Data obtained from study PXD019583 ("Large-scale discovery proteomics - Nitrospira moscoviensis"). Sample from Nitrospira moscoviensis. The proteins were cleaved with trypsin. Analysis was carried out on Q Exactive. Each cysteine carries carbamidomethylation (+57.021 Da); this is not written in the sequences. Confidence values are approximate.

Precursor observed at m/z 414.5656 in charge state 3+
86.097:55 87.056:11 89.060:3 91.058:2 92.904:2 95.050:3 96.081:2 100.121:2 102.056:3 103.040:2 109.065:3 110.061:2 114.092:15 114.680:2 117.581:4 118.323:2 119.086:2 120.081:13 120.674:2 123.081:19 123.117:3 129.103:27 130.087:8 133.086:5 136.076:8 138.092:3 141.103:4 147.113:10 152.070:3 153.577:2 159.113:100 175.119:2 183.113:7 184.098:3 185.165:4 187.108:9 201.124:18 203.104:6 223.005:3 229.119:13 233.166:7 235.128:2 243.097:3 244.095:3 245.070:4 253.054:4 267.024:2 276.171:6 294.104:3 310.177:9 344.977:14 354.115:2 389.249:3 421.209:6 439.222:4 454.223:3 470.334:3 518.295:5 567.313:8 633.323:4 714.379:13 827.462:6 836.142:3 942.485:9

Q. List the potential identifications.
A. SVLDLFKEYK - very strong, 99%

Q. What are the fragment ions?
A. L/I immonium = 86.097; E immonium = 102.056; F immonium = 120.081; y1-18 = 129.103; y1-17 = 130.087; Y immonium = 136.076; y1 = 147.113; a2 = 159.113; b2 = 187.108; int(LD-28) = 201.124; int(LD) = 229.119; int(FK) = 276.171; y2 = 310.177; y3-18 = 421.209; y3 = 439.222; int(LFKE) = 518.295; y4 = 567.313; y5 = 714.379; y6 = 827.462; y7 = 942.485

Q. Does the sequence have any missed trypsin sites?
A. 1 missed: after K7.